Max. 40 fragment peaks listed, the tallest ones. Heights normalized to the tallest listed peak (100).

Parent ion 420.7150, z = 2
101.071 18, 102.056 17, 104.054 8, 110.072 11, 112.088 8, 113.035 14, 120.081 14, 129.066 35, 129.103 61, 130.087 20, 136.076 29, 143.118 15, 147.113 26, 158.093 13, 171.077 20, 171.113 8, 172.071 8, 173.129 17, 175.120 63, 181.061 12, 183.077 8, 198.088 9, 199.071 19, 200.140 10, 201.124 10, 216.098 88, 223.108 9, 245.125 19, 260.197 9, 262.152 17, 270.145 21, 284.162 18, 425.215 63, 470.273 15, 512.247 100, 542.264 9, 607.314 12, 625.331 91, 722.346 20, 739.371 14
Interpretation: TNLSYSR
Estimated confidence: confident
Could also be: n/a
Elemental formula: C35H57N11O13; Theoretical neutral mass: 839.4137 Da; Share of listed intensity explained: 59%; Bond coverage: 6 of 6; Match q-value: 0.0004; Protein's organism: Homo sapiens
Peaks accounted for: 175.120 (y1), 262.152 (y2), 425.215 (y3), 512.247 (y4), 625.331 (y5), 739.371 (y6), 216.098 (b2), 158.093 (y1-NH3), 245.125 (y2-NH3), 722.346 (y6-NH3), 198.088 (b2-H2O), 199.071 (b2-NH3), 173.129 (internal LS-CO), 201.124 (internal LS), 112.088 (immonium R-NH3), 136.076 (immonium Y)

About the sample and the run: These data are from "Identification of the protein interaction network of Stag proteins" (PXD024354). In terms of species, the sample is from Homo sapiens. The study maps chromatin-bound STAG1 (SA1) interaction partners in HCT116 cells with and without acute auxin-induced RAD21 (cohesin) degradation. SA1 immunoprecipitations from untreated, auxin-treated, control siRNA and SA1 siRNA cells, plus IgG mock pulldowns, were compared by label-free quantification in three biological replicates. Sample conditions: strain: HCT116 RAD21-mAID-mClover OsTIR1; material: chromatin-bound protein immunoprecipitate. Cleaved with trypsin. The mass spectrometer used for acquisition was Q Exactive. Fragment peaks have been charge-reduced to 1+ wherever their charge could be determined.